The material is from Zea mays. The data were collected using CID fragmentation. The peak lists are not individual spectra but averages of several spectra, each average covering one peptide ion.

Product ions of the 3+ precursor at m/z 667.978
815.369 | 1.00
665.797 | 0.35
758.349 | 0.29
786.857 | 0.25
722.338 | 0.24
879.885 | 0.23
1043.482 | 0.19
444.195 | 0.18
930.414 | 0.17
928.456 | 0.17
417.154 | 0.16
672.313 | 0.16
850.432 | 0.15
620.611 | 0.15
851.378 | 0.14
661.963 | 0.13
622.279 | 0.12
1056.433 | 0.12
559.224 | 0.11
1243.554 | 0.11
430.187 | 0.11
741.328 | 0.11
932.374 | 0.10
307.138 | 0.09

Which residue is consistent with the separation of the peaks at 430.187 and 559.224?
Observed 129.037, residue mass 129.043, matched to glutamate (E).

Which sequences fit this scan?
1. AATGEEISAEDLGGASVHC[Carbamidomethyl]K, 99%

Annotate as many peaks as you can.
y2 at 307.138; internal TGEE at 417.154; b5 at 430.187; y3 at 444.195; b6 at 559.224; y18^3 at 620.611; y12^2 at 622.279; precursor-18^3 at 661.963; y13^2 at 665.797; b7 at 672.313; y14^2 at 722.338; b8-18 at 741.328; y7 at 758.349; y15^2 at 786.857; y8 at 815.369; y16^2 at 851.378; y17^2 at 879.885; y9 at 928.456; y18^2 at 930.414; y10 at 1043.482; b11-18 at 1056.433; y12 at 1243.554